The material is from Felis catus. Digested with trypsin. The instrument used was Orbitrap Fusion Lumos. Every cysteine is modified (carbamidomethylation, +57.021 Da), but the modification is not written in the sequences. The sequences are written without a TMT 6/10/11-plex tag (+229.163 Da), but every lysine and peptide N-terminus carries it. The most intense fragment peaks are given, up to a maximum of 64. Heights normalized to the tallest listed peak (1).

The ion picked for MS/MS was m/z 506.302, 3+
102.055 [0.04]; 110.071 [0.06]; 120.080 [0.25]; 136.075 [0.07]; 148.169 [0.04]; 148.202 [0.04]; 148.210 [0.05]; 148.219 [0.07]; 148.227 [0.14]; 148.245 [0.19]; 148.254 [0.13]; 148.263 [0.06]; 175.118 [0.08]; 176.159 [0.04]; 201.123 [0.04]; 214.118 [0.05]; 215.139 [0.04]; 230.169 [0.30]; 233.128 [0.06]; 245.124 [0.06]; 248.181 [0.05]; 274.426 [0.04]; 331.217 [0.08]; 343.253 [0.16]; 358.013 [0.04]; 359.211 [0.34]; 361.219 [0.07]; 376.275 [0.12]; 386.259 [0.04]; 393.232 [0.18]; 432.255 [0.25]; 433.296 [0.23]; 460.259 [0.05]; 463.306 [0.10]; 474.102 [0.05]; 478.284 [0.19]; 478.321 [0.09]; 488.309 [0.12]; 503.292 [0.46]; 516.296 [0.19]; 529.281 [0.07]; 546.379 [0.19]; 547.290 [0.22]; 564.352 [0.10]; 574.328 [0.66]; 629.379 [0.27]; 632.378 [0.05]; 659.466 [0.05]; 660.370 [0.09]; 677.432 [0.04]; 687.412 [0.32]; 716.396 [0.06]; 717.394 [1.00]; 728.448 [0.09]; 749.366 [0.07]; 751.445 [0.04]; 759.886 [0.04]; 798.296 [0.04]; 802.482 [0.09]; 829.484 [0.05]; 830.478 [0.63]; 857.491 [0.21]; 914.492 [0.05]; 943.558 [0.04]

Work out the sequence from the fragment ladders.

Precursor (3+) at m/z 506.302: neutral mass 1515.884 Da.

y ladder from the C-terminus, baseline water + proton = 19.018:
y1 175.118: +156.100 = R
y3 361.219: +186.101 = a gap consistent with S + V
y4 432.255: +71.036 = A
y5 503.292: +71.037 = A
y6 574.328: +71.036 = A
y7 687.412: +113.084 = L/I
The last y ion falls 829.48 short of MH+, which corresponds to an unresolved gap

The b-ion series, read from the N-terminus, with a start of 1.007 (one proton):
b1 359.211: +358.204 = E with the terminal +229.16
b2 460.259: +101.048 = T
b3 547.290: +87.031 = S
b4 660.370: +113.080 = L/I
b5 717.394: +57.024 = G
b6 830.478: +113.084 = L/I
b7 943.558: +113.080 = L/I

Result: ETSLGLLAAA[gap 186.101]R, incomplete where a mass is shown. L stands for leucine or isoleucine, which have the same mass.

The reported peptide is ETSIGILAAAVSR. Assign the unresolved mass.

- VS: calculated 186.100, observed 186.101
Total: 1515.882 Da calculated, 1515.884 Da from the precursor.

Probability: 99%
Annotation: 102.055 is imm E, 175.118 is y(1), 201.123 is int(SI), 214.118 is int(AAA), 230.169 is tag ion, 245.124 is y(2)-17, 331.217 is a(1), 359.211 is b(1), 361.219 is y(3), 432.255 is y(4), 460.259 is b(2), 503.292 is y(5), 529.281 is b(3)-18, 547.290 is b(3), 574.328 is y(6), 632.378 is a(4), 660.370 is b(4), 687.412 is y(7), 717.394 is b(5), 802.482 is a(6), 830.478 is b(6), 943.558 is b(7)